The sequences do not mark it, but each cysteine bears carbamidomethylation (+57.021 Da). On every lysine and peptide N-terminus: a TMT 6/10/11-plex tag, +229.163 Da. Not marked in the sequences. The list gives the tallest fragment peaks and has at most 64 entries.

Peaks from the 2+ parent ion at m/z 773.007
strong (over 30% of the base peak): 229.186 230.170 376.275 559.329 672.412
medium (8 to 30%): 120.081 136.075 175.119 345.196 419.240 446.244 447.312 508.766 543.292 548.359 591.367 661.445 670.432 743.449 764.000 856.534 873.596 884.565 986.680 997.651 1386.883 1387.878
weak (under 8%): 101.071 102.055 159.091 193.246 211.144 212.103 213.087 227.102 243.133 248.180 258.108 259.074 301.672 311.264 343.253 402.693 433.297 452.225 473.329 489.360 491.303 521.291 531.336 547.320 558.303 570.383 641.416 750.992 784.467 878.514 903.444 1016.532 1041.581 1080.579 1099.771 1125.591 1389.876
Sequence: DTIIVLLTAK
Estimated confidence: confident
Other possibilities: n/a
Modified residues: only the fixed ones; Formula: C66[13C]8H131N13[15N]2O19; Calculated mass: 1543.9955 Da; Explained intensity: 50%; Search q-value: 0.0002; Protein: Response regulator (DQK91_09190, A0A6P1ZGV3); Precursor neutral mass: 1543.999 Da
Matched peaks: intact tag = 230.170; y1 = 376.275; b4 = 672.412; b3 = 559.329; y3 = 548.359; b6 = 884.565; y6 = 873.596; y4 = 661.445; y2 = 447.312; b1 = 345.196; b2 = 446.244; y7 = 986.680; precursor-H2O++ = 764.000; b7 = 997.651; y8 = 1099.771; a3 = 531.336

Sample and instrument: The specimen is from Oceanidesulfovibrio marinus. The sample: run type: fraction series; strain: CS1; material: cells. The peptides result from digestion with trypsin. Which instrument and fragmentation? Q Exactive Plus and HCD.